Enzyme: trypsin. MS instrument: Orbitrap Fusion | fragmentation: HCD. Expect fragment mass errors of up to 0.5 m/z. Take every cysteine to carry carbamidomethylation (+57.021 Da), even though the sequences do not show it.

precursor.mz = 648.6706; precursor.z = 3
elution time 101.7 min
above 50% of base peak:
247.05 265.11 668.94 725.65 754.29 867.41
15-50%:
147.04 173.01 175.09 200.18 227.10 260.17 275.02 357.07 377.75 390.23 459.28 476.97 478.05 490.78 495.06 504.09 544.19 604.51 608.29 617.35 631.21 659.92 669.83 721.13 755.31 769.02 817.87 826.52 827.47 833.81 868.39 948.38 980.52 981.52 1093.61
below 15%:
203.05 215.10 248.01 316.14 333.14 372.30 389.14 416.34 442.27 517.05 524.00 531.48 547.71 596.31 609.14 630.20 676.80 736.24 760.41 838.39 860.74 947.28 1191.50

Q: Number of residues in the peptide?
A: It has 16 residues.

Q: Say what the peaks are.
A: 147.04 = y1 +K | 260.17 = y2 +L | 389.14 = y3 +E | 504.09 = y4 +D | 617.35 = y5 +I | 754.29 = y6 +H | 377.75 = y6²⁺ | 867.41 = y7 +L | 980.52 = y8 +I | 490.78 = y8²⁺ | 1093.61 = y9 +L | 604.51 = y10²⁺ +N | 668.94 = y11²⁺ +E | 725.65 = y12²⁺ +I | 769.02 = y13²⁺ +S | 826.52 = y14²⁺ +D | 495.06 = b4 | 608.29 = b5 +I | 721.13 = b12²⁺ | 659.92 = y11-H2O²⁺ | 275.02 = b2-H2O | 833.81 = b14-H2O²⁺ | 265.11 = a2 | 755.31 = y6 isotope | 868.39 = y7 isotope | 981.52 = y8 isotope

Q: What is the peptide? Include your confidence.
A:
  EYDSIENLILHIDELK (99%)

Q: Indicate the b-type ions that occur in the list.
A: b4, b5 and b12.